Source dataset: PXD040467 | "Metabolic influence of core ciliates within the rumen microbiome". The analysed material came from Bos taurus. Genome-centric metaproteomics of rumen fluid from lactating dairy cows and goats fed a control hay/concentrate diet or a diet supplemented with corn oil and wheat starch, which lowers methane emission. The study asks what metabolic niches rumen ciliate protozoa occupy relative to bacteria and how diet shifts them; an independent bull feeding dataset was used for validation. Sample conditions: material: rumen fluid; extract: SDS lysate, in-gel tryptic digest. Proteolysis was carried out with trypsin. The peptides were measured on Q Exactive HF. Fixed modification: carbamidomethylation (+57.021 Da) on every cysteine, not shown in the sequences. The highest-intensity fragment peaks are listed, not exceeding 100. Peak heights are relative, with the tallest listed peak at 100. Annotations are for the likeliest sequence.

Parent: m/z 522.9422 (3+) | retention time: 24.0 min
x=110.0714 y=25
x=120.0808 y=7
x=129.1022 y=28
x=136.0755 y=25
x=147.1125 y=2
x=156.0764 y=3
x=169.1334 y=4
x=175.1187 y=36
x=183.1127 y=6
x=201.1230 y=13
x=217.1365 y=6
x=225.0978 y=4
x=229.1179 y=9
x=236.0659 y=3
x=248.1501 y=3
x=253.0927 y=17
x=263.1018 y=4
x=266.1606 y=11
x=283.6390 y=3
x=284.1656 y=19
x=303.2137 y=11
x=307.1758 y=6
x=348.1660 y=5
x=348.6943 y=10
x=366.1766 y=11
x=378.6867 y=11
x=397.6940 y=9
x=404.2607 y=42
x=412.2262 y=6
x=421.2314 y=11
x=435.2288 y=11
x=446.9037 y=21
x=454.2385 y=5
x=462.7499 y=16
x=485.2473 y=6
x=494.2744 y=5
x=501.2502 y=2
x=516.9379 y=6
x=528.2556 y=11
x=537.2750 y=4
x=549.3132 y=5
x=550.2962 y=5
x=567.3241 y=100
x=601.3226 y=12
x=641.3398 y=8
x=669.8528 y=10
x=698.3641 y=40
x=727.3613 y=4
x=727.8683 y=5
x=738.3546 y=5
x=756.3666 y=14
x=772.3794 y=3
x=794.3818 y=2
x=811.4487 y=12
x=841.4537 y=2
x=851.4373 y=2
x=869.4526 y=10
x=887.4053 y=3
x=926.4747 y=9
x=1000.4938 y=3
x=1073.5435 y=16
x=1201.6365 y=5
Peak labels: 175.1187 y1; 698.3641 y5; 811.4487 y6; 926.4747 y7; 1073.5435 y8; 537.2750 y8++; 1201.6365 y9; 601.3226 y9++; 669.8528 y10++; 446.9037 y10+++; 727.3613 y11++; 485.2473 y11+++; 229.1179 b2; 366.1766 b3; 494.2744 b4; 641.3398 b5; 756.3666 b6; 378.6867 b6++; 869.4526 b7; 435.2288 b7++; 348.1660 b3-H2O; 738.3546 b6-H2O; 851.4373 b7-H2O; 201.1230 a2; 841.4537 a7; 516.9379 parent-H2O+++; 225.0978 int DH-CO; 253.0927 int DH; 263.1018 int FD; 266.1606 int HK; 528.2556 int DHKF; 110.0714 imm(H); 120.0808 imm(F); 136.0755 imm(Y); 727.8683 y11++ isotope
Peptide call: LDHKFDLM(ox)YAK(me)R
Confidence in the match: less likely, 35%
Also possible: IDHKFDLM(ox)YAK(me)R - less likely, 35%; something else - less likely, 30%
The I/L forms fit the peaks equally well.
Precursor neutral mass: 1565.805 Da